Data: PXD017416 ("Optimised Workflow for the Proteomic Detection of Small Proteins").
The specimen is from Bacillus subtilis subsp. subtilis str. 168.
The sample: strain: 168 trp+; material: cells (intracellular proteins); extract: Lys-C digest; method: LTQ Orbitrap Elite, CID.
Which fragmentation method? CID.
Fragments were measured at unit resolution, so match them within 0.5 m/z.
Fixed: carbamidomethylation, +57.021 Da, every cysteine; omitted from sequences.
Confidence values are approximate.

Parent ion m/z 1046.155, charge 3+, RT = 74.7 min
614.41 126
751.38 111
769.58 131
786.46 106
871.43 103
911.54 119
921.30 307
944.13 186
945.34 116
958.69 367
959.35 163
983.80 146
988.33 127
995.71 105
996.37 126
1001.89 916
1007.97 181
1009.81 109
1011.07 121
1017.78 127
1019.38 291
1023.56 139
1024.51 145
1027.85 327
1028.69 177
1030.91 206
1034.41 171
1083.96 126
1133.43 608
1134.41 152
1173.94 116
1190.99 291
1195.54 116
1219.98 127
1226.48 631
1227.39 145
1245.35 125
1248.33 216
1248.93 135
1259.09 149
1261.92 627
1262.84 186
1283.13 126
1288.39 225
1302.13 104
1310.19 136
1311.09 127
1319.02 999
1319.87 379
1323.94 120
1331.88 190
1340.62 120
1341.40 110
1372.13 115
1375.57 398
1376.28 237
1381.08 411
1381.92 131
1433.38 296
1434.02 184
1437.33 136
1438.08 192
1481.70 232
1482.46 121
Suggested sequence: (+27.99)-M(+15.99)PDLNAADVEAAMRMVEGTARSMGIVIED
Assignment confidence: 75%
Competing matches: anything else (25%)
Ions assigned: y18 2+ (983.80), y21 2+ +VEA (1133.43), y23 2+ +AD (1226.48), y24 2+ +A (1261.92), y25 2+ +N (1319.02), y26 2+ +L (1375.57), y28 2+ +PD (1481.70), b25 2+ (1331.88), b26 2+ +V (1381.08), b26 3+ (921.30), b27 2+ +I (1438.08), b28 3+ +E (1001.89), y9 or y19 2+ (1019.38)